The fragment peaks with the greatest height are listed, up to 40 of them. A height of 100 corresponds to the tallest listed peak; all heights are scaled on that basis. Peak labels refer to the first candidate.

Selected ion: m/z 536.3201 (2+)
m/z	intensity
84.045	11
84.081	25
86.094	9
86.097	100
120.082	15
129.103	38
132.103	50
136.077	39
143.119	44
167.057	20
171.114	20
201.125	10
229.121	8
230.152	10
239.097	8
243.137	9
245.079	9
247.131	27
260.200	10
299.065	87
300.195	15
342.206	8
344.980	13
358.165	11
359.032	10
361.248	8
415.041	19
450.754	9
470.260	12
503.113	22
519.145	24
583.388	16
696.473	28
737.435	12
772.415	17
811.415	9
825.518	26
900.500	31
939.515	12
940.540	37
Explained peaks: imm(E-H2O) 84.045, imm(K-NH3) 84.081, imm(L/I) 86.097, y1 132.103, y2-H2O 229.121, y2 247.131, int(LLD) 342.206, y3-H2O 358.165, b5 583.388, b6 696.473, b7 825.518, b8 940.540
Best candidate: KLLDLIEDL
Posterior probability: 99%
Modified residues: none; Calculated mass: 1070.6223 Da; Error: +3.1 ppm; Share of listed intensity explained: 39%; From protein: Kinesin-like protein KIF20B (KIF20B, Q96Q89); Organism: Homo sapiens; Order taken from the database: K1-L5

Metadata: The sample was prepared from Homo sapiens. There was no protease digestion in this experiment. Instrument used: Orbitrap Fusion. Fragmentation used: HCD.